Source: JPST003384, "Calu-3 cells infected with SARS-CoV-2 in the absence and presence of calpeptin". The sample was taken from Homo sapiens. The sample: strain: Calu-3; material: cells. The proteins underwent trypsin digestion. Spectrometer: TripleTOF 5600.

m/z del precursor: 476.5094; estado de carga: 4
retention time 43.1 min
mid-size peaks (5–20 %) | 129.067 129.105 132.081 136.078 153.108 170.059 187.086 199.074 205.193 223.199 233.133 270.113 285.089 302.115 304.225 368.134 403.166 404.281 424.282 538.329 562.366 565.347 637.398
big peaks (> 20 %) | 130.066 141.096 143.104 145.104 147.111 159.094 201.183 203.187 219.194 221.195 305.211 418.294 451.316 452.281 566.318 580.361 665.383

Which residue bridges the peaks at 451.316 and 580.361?
The spacing of 129.045 matches glutamate (E), whose residue mass is 129.043.

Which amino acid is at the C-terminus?
K = lysine.

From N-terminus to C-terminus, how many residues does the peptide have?
11 amino acid residues.

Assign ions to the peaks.
451.316: y1 +K(itraq8) | 580.361: y2 +E | 452.281: b1 +(itraq8)-F | 566.318: b2 +N | 665.383: b3 +V | 424.282: a1 | 538.329: a2 | 637.398: a3 | 159.094: imm. W | 305.211: intact tag

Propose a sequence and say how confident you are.
(itraq8)-FNVWDTAGQEK(itraq8) (99%)

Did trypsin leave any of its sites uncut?
None present.